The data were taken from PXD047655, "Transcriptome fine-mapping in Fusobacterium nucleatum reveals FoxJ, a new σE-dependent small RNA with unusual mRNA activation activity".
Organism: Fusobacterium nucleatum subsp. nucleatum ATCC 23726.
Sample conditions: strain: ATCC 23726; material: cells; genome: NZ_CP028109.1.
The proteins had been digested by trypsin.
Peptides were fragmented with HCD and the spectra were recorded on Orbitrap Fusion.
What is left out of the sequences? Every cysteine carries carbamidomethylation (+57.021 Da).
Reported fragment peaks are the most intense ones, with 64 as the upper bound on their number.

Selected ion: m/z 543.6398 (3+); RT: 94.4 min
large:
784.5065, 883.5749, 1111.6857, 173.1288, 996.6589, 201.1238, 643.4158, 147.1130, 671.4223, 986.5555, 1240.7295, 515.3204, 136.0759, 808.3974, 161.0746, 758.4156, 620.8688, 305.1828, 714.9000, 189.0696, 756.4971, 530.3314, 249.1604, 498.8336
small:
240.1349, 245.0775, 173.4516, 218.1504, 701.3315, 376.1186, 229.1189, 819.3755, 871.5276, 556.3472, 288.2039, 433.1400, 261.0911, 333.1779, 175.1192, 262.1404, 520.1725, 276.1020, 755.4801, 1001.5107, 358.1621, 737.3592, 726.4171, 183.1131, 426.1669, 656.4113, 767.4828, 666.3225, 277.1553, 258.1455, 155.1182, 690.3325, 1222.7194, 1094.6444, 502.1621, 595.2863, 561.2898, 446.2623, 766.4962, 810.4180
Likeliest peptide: LSGMEDLVLRPLSAK (firm)
Modified residues: none
Formula: C71H125N19O22S
Monoisotopic mass: 1627.8967 Da
Precursor error: +0.5 ppm
Source protein: Thiamine biosynthesis protein (HMPREF0397_0208, D5RAH3)
Organism: Fusobacterium nucleatum
Measured neutral mass: 1627.898 Da
Order taken from the database: P11-L12
Peak assignments: {"y1": 147.1130, "y2": 218.1504, "y3": 305.1828, "y5": 515.3204, "y6": 671.4223, "y7": 784.5065, "y8": 883.5749, "y9": 996.6589, "y9(2+)": 498.8336, "y10": 1111.6857, "y10(2+)": 556.3472, "y11": 1240.7295, "y11(2+)": 620.8688, "y13(2+)": 714.9000, "y14(2+)": 758.4156, "b2": 201.1238, "b3": 258.1455, "y5-H2O(2+)": 249.1604, "y7-H2O": 766.4962, "y7-NH3": 767.4828, "y11-H2O": 1222.7194, "b2-H2O": 183.1131, "b3-H2O": 240.1349, "a2": 173.1288, "internal-GM-CO": 161.0746, "internal-GM": 189.0696, "internal-DL": 229.1189, "internal-ED": 245.0775, "internal-ME": 261.0911, "internal-SGM": 276.1020, "internal-EDL": 358.1621, "internal-MED": 376.1186, "internal-GMED": 433.1400}